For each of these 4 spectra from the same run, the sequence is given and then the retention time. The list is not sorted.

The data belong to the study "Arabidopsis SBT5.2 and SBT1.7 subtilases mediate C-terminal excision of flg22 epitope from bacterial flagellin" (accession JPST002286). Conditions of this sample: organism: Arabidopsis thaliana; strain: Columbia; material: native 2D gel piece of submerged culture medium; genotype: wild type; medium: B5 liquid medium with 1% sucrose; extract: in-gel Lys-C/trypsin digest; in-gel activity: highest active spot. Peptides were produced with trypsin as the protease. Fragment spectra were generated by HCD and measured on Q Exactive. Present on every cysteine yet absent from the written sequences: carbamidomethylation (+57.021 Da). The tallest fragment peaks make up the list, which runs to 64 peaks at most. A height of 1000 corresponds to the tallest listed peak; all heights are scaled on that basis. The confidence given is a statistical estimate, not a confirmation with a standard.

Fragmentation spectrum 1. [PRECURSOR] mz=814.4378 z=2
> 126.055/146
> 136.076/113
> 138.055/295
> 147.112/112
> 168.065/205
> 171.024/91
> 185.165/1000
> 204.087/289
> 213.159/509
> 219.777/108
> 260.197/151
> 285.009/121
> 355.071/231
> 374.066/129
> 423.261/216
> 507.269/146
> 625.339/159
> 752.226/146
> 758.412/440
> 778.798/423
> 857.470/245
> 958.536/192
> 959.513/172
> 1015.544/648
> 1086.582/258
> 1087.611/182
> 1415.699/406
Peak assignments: 147.112 (y1 +K), 260.197 (y2 +L), 423.261 (y3 +Y), 758.412 (y6 +TAY), 857.470 (y7 +V), 1015.544 (y9 +GT), 1086.582 (y10 +A), 1415.699 (y14), 213.159 (b2 +LV), 185.165 (a2), 136.076 (imm. Y)
Sequences that fit: {"LVAGNSAGTVTAYYLK": "99%"}
Elution time: 22.5 minutes

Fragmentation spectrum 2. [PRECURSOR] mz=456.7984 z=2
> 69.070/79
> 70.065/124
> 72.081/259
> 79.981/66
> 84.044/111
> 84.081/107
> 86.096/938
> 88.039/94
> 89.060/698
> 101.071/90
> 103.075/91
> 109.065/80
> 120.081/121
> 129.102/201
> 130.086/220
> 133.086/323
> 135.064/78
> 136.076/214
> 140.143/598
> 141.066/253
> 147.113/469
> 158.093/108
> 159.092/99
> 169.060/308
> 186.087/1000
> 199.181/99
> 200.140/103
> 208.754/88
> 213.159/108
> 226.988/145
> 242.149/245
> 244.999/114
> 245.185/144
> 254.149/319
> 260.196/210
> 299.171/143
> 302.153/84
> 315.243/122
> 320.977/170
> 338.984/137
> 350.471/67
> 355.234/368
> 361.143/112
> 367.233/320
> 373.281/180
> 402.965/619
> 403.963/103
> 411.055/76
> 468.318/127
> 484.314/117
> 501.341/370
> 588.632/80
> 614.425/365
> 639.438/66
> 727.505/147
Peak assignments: 147.113 (y1 +K), 260.196 (y2 +L), 373.281 (y3 +I), 501.341 (y4 +Q), 614.425 (y5 +L), 727.505 (y6 +L), 186.087 (b2 +AN), 299.171 (b3 +L), 129.102 (y1-H2O), 130.086 (y1-NH3), 484.314 (y4-NH3), 169.060 (b2-NH3), 158.093 (a2), 355.234 (internal LLQ), 468.318 (internal LLQI), 84.044 (imm. Q-NH3), 84.081 (imm. K-NH3), 86.096 (imm. L/I), 101.071 (imm. Q)
Sequences that fit: {"ANLLQILK": "99%"}
Elution time: 26.5 minutes

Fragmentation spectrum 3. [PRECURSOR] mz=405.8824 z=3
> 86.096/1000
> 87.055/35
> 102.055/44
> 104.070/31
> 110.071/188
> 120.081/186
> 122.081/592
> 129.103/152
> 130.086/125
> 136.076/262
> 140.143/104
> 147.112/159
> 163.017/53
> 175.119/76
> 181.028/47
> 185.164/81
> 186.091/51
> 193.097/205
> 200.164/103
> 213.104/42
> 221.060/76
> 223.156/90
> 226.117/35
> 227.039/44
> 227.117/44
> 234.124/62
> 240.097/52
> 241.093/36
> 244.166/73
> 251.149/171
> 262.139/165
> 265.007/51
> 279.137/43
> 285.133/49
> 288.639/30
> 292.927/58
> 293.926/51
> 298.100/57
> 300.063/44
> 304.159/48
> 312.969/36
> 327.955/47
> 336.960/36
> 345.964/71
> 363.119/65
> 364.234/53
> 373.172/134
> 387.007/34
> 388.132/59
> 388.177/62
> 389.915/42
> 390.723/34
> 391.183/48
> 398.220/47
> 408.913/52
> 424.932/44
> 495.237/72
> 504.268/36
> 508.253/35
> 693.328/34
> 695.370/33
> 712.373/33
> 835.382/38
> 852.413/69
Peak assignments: 147.112 (y1 +K), 262.139 (y2 +D), 391.183 (y3 +E), 504.268 (y4 +L), 852.413 (y7 +FSN), 495.237 (y8^2 +H), 364.234 (b3 +ILH), 712.373 (b6 +FSN), 129.103 (y1-H2O), 130.086 (y1-NH3), 373.172 (y3-H2O), 835.382 (y7-NH3), 398.220 (internal LHF), 86.096 (imm. L/I), 87.055 (imm. N), 102.055 (imm. E), 110.071 (imm. H), 120.081 (imm. F)
Sequences that fit: {"ILHFSNLEDK": "99%"}
Elution time: 19.0 minutes

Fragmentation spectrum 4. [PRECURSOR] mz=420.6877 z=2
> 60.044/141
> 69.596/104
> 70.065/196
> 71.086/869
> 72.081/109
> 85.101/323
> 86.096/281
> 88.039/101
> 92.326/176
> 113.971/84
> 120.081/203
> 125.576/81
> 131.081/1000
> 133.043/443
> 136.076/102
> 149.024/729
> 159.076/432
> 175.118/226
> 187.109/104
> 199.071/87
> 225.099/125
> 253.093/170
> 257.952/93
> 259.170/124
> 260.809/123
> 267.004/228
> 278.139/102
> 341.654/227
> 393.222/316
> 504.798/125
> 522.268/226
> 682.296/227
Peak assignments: 175.118 (y1 +R), 393.222 (y3 +AF), 522.268 (y4 +E), 682.296 (y5 +C), 341.654 (y5^2), 159.076 (b2 +SA), 60.044 (a1), 131.081 (a2), 120.081 (imm. F), 133.043 (imm. C(cam))
Sequences that fit: {"SACEAFR": "95%"}
Elution time: 11.0 minutes